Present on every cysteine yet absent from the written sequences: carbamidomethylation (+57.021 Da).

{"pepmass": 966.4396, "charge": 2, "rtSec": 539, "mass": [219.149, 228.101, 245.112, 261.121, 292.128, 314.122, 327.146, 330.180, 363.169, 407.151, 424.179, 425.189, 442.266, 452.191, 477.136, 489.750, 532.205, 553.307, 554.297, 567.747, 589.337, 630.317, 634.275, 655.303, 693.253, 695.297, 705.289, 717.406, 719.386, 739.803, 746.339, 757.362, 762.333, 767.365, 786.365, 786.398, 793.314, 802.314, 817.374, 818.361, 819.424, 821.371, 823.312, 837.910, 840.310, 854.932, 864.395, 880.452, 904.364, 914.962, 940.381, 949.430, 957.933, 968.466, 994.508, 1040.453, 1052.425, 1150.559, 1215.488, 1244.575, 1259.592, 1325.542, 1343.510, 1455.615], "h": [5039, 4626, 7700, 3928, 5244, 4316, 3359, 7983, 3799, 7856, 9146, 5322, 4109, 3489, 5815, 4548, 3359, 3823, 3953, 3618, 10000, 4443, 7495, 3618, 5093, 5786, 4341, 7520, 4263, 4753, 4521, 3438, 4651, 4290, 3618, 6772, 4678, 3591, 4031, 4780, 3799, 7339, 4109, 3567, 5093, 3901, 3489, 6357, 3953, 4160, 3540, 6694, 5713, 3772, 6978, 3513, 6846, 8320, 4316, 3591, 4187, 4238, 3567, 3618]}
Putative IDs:
  FSLQLQYNDGAGDVYQN | 75%
Measured neutral mass: 1930.865 Da
Marked peaks:
y2+: 261.121
b3-H2O+: 330.180
y3-NH3+: 407.151
y3+: 424.179
int. SLQL: 442.266
b5+: 589.337
y6+: 695.297
b6+: 717.406
b7+: 880.452
p-NH3++: 957.933
b8+: 994.508
y10+: 1052.425
y11+: 1215.488
y12-H2O+: 1325.542

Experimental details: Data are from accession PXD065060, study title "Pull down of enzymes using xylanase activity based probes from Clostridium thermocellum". Species sampled: Acetivibrio thermocellus DSM 2360. The protease here was trypsin. The instrument in this experiment was timsTOF HT.